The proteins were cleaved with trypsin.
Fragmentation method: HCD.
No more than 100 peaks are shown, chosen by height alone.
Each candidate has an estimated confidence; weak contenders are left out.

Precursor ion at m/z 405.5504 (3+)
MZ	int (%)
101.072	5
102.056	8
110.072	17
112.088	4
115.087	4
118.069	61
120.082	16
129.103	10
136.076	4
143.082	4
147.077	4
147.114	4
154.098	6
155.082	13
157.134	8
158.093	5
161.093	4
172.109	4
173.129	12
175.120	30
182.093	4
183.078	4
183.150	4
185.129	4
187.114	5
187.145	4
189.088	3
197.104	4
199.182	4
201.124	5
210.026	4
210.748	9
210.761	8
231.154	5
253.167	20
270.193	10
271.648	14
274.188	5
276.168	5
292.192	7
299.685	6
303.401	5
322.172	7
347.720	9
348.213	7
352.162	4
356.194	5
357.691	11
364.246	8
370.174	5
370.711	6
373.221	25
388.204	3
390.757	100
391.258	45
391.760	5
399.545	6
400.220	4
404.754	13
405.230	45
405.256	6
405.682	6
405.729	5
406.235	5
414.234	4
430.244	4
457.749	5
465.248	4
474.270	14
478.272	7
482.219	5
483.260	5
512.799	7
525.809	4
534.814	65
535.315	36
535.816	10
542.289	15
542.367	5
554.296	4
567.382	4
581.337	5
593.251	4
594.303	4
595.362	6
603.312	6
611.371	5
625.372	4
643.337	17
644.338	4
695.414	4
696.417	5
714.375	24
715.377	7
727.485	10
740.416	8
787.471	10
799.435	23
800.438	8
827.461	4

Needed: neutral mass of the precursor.
Neutral mass: 1213.629 Da; formula: (m/z − 1.00728) × 3.

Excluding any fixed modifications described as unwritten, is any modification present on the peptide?
No, none.

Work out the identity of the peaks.
175.120 y1 | 274.188 y2 | 542.289 y4 | 271.648 y4^2 | 643.337 y5 | 322.172 y5^2 | 714.375 y6 | 357.691 y6^2 | 827.461 y7 | 414.234 y7^2 | 457.749 y8^2 | 158.093 y1-NH3 | 388.204 y3-NH3 | 182.093 b2-H2O | 183.078 b2-NH3 | 370.174 b4-H2O | 483.260 b5-H2O | 554.296 b6-H2O | 101.072 a1 | 172.109 a2 | 399.545 precursor-H2O^3 | 110.072 Imm-H | 112.088 Imm-R-NH3 | 644.338 y5+i | 715.377 y6+i

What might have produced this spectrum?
{"QATSIATHMVR": "99%"}

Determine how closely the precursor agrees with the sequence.
Calculated m/z: 405.5485; error: +4.6 ppm.